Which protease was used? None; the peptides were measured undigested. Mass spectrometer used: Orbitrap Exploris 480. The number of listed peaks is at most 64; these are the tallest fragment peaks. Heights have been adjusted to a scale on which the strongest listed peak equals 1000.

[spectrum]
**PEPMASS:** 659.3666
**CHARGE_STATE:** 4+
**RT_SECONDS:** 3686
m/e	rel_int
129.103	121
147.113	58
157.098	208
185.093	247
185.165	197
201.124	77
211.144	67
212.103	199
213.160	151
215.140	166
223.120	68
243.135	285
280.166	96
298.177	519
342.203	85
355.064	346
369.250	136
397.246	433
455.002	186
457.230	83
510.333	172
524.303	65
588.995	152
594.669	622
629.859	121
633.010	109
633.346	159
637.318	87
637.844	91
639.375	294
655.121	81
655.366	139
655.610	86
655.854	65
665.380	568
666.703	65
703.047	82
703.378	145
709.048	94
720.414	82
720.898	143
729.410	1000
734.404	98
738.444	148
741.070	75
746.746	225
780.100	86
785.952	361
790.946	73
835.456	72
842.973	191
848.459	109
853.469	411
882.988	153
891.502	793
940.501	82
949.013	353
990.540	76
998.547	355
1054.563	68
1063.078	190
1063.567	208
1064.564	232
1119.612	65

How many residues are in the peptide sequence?
23 residues.

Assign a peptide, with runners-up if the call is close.
SPLVLEVDPNIQAVRTQEKEQIK [95%]

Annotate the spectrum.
{"y(1)-H2O+": 129.10, "y(1)+": 147.11, "a(2)+": 157.10, "b(2)+": 185.09, "internal-LV-CO": 185.17, "internal-PL": 211.14, "internal-PN": 212.10, "internal-LV": 213.16, "internal-LE-CO": 215.14, "internal-LE": 243.14, "b(3)-H2O+": 280.17, "b(3)+": 298.18, "internal-VLE": 342.20, "a(4)+": 369.25, "b(4)+": 397.25, "internal-LEVD": 457.23, "b(5)+": 510.33, "y(13)+++": 524.30, "y(15)+++": 594.67, "y(10)++": 629.86, "y(16)+++": 633.01, "y(16)+++ isotope": 633.35, "b(6)+": 639.38, "y(11)++": 665.38, "y(18)+++": 709.05, "y(12)-NH3++": 720.90, "y(12)++": 729.41, "b(7)+": 738.44, "y(19)+++": 746.75, "y(13)++": 785.95, "b(8)-H2O+": 835.46, "y(14)++": 842.97, "b(8)+": 853.47, "y(15)-NH3++": 882.99, "y(15)++": 891.50, "y(16)-NH3++": 940.50, "y(16)++": 949.01, "y(17)++": 998.55, "y(18)-NH3++": 1054.56, "y(18)++": 1063.08, "b(10)+": 1064.56, "y(19)++": 1119.61}

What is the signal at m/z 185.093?
The identity of the m/z 185.093 peak is b(2)+: the first 2 residues (SP), charge 1+.

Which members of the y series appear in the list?
y1, y10, y11, y12, y13, y14, y15, y16, y17, y18 and y19.